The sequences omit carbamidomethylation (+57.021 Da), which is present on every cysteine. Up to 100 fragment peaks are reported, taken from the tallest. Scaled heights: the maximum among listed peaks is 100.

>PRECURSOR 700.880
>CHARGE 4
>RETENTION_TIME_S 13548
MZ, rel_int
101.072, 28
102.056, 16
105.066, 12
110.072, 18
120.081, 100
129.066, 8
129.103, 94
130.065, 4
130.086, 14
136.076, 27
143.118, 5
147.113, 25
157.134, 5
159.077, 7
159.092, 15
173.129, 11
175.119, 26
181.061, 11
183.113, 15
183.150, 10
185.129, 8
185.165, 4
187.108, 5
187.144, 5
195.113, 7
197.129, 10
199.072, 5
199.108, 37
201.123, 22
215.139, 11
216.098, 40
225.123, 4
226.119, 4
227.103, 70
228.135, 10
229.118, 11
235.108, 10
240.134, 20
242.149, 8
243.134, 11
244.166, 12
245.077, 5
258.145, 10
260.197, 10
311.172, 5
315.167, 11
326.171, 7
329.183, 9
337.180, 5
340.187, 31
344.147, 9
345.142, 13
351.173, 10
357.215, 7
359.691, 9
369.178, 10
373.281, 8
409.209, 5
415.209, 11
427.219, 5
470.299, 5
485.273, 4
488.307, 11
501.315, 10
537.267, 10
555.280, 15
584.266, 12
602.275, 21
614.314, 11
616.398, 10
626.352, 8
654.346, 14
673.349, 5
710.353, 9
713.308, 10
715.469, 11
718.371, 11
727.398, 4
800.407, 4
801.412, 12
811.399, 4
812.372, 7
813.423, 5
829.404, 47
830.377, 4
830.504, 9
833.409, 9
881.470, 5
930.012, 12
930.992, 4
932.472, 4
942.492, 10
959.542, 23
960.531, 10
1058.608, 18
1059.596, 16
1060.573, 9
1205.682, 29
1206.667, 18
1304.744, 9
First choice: SQEKEVQIPELSQVFVEDVKDILK, 0.99
Modifications: none | Formula: C125H206N30O42 | Backbone bonds with an ion: 17 of 23 | Protein: Dystonin (DST, Q03001) | Protein positions: 3126-3149 | Neutral mass: 2799.491 Da
Peak labels: 120.081 -> immonium F; 129.103 -> y1-18; 829.404 -> b7; 216.098 -> b2; 340.187 -> IPE internal; 1205.682 -> y10; 101.072 -> immonium Q; 147.113 -> y1; 959.542 -> y8; 602.275 -> b5; 1058.608 -> y9; 102.056 -> immonium E; 555.280 -> PELSQ internal; 654.346 -> PELSQV internal; 130.086 -> y1-17; 345.142 -> b3; 930.012 -> y16^2; 584.266 -> b5-18; 801.412 -> a7; 715.469 -> y6; 415.209 -> b7^2; 488.307 -> y4; 315.167 -> SQV internal; 616.398 -> y5; 260.197 -> y2; 942.492 -> b8; 351.173 -> b6^2; 1304.744 -> y11; 830.504 -> y7; 329.183 -> LSQ internal; 344.147 -> VED internal; 373.281 -> y3; 357.215 -> KEV internal; 812.372 -> b7-17; 427.219 -> PELS internal; 311.172 -> LSQ-18 internal; 470.299 -> y4-18; 187.144 -> y3^2; 199.072 -> b2-17; 811.399 -> b7-18; 485.273 -> KEVQ internal

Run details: The sample comes from Homo sapiens. Experimental condition: material: primary fibroblasts; treatment: untreated control; extract: nuclear protein fraction; method: LC-MS/MS Q Exactive, data-dependent, label-free. Proteolytic enzyme: trypsin. Fragmentation method: HCD.